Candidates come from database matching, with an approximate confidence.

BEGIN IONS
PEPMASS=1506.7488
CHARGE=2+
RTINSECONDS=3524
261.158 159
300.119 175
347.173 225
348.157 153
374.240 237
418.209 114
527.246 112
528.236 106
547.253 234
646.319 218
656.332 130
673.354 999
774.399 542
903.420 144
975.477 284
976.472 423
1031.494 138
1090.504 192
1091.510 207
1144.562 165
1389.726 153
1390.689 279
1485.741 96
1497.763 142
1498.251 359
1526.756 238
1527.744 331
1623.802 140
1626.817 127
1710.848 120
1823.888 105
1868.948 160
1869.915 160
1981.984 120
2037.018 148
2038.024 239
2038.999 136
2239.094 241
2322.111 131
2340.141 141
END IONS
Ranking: unknown
Observed mass: 3011.483 Da

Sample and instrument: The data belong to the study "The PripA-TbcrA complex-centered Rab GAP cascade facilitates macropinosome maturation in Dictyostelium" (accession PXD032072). The sample under study is from Dictyostelium discoideum. The digestion used trypsin. Acquisition details: instrument Q Exactive, fragmentation HCD.